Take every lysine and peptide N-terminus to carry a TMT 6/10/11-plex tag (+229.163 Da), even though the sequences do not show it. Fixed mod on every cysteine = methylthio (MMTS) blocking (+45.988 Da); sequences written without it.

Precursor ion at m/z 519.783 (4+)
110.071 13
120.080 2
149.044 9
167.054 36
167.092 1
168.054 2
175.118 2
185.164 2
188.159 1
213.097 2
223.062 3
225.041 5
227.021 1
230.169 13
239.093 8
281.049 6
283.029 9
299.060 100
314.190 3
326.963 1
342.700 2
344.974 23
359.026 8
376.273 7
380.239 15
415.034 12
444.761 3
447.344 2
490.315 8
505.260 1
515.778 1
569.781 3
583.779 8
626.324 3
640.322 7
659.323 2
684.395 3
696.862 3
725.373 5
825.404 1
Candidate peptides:
1. KGDECELLGHNK - very high
Modifications: only the fixed ones
Calculated mass: 2075.1112 Da
Share of listed intensity explained: 27%
Bond coverage: 8 of 11
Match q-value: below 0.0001
Precursor neutral mass: 2075.103 Da
Stretches of unproven order: K1-D3, C5-E6
Fragment matches:
m/z 380.239: b3++
m/z 230.169: whole tag
m/z 110.071: Imm-H
m/z 490.315: y2
m/z 583.779: b6++
m/z 640.322: b7++
m/z 376.273: y1
m/z 725.373: b9++
m/z 684.395: y4
m/z 314.190: y3++
m/z 444.761: b4++
m/z 696.862: b8++
m/z 342.700: y4++
m/z 659.323: y9++

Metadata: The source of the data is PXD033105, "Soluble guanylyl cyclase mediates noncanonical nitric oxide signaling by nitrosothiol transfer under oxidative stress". The study covers Mus musculus and Rattus norvegicus. Digest: trypsin. Instrument of acquisition: Q Exactive HF.